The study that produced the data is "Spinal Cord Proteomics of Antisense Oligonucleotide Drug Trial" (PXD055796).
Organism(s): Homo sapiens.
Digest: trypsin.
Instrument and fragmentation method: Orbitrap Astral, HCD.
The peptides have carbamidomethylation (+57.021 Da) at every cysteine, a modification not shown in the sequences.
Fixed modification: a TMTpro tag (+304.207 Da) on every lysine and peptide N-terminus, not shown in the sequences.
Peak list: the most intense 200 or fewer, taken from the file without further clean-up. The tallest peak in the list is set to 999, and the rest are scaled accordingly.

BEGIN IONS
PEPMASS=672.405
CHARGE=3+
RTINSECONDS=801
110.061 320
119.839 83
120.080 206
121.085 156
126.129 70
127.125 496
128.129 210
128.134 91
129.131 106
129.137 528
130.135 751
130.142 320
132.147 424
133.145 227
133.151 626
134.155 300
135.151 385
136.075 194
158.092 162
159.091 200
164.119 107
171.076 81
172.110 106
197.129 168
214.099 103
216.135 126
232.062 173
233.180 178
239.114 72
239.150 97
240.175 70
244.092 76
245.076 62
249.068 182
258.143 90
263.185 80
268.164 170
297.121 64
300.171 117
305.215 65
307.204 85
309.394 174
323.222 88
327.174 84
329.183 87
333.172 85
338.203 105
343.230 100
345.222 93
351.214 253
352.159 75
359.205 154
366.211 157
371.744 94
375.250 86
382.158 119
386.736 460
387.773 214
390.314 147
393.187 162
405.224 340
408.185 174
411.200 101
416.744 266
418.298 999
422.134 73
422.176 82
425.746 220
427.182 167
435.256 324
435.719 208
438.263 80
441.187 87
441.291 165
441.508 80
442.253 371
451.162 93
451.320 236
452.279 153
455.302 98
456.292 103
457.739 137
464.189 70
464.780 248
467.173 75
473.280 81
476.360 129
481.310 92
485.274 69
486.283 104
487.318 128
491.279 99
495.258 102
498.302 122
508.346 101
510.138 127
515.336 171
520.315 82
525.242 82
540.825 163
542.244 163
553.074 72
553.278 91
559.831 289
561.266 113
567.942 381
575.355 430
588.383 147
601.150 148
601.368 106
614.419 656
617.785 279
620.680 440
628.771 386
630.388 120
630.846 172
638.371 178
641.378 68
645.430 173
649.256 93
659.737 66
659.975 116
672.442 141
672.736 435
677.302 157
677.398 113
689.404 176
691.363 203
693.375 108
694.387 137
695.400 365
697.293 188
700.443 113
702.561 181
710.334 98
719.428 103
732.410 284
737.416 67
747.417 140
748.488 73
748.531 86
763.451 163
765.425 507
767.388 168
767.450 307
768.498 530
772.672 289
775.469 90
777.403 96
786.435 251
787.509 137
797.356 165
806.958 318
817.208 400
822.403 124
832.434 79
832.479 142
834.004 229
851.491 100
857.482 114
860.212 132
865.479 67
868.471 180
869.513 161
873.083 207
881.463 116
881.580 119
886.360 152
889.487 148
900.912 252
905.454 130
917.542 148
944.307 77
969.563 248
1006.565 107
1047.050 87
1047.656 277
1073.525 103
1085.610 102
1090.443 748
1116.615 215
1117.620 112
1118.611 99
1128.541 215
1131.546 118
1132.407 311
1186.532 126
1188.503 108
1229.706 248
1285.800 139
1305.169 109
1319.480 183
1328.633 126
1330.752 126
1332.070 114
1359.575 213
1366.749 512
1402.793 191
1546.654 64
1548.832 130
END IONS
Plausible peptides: {"LPVATIFTTHATLLGR": 0.90}
Molecular formula: C87[13C]7H156N22[15N]2O24; Theoretical neutral mass: 2014.1900 Da; Cleavages seen: 9 of 15; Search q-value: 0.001; Organism: Homo sapiens; Residues the ladder does not order: P2-V3, A11-L13, L14-R16
Labelled peaks:
y3	345.22
y6	630.39
y7	767.45
y9	969.56
y9++	485.27
y10	1116.62
y11	1229.71
y12	1330.75
b1	418.30
b3	614.42
y1-NH3	158.09
y8-H2O++	425.75
b5-H2O	768.50
b6-H2O	881.58
immonium F	120.08
cleaved tag	305.22
tag reporter	126.13
tag reporter	127.13
tag reporter	128.13
tag reporter	128.13
tag reporter	129.13
tag reporter	129.14
tag reporter	130.14
tag reporter	130.14
tag reporter	132.15
tag reporter	133.15
tag reporter	133.15
tag reporter	134.16
tag reporter	135.15
y10 isotope	1117.62